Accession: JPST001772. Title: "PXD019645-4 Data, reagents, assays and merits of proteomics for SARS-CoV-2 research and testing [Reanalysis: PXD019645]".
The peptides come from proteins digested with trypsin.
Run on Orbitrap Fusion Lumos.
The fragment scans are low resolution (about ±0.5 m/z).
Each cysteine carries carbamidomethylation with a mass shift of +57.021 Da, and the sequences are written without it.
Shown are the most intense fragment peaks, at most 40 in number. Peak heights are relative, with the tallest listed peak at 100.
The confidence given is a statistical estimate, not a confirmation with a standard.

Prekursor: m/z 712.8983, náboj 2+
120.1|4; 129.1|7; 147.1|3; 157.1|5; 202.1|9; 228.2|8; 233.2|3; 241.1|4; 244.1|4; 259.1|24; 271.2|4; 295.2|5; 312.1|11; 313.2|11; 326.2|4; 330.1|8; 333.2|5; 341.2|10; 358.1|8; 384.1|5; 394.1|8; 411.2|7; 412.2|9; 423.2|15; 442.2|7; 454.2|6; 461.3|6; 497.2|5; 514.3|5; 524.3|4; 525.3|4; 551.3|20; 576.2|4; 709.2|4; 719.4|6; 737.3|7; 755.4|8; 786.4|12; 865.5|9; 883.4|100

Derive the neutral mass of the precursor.
1423.782 Da, the result of (m/z minus 1.00728) times 2.

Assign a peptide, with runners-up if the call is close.
SNGVAIPPLDKWK, probability 99%

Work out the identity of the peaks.
147.1 -> y1+ | 333.2 -> y2+ | 461.3 -> y3+ | 576.2 -> y4+ | 786.4 -> y6+ | 883.4 -> y7+ | 442.2 -> y7++ | 202.1 -> b2+ | 259.1 -> b3+ | 358.1 -> b4+ | 129.1 -> y1-H2O+ | 865.5 -> y7-H2O+ | 241.1 -> b3-H2O+ | 341.2 -> b4-NH3+ | 411.2 -> b5-H2O+ | 412.2 -> b5-NH3+ | 524.3 -> b6-H2O+ | 719.4 -> b8-NH3+ | 330.1 -> a4+ | 514.3 -> a6+

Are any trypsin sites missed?
Total missed: 1 (after K11).

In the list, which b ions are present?
b2, b3 and b4.